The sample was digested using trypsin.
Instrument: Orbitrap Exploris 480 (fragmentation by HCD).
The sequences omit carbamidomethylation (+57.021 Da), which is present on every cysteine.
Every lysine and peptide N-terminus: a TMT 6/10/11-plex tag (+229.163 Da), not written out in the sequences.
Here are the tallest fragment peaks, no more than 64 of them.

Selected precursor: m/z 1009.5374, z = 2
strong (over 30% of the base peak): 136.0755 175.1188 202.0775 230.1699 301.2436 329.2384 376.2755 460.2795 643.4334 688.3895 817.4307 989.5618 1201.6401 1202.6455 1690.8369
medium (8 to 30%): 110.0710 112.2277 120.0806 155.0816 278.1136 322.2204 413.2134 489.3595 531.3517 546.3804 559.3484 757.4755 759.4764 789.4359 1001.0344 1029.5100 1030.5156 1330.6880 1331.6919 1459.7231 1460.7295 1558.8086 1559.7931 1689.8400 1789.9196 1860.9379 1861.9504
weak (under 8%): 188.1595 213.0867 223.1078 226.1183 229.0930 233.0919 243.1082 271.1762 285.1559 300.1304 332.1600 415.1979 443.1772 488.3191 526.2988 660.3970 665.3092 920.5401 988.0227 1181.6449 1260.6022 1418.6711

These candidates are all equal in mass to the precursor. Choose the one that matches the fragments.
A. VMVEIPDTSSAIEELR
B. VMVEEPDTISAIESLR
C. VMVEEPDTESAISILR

The peptide is VMVEEPDTESAISILR (C). The counts of b and y ions that match are 11 for A, 13 for B and 15 for C.

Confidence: almost certain, 99%
Marked peaks: 175.1188: y1, 488.3191: y4, 759.4764: y7, 989.5618: y9, 1201.6401: y11, 1330.6880: y12, 1459.7231: y13, 1558.8086: y14, 1689.8400: y15, 329.2384: b1, 460.2795: b2, 559.3484: b3, 688.3895: b4, 817.4307: b5, 1029.5100: b7, 271.1762: y2-NH3, 301.2436: a1, 531.3517: a3, 660.3970: a4, 789.4359: a5, 1001.0344: precursor-NH3++, 443.1772: internal EPDT, 230.1699: tag ion, 1030.5156: b7 isotope, 1202.6455: y11 isotope, 1331.6919: y12 isotope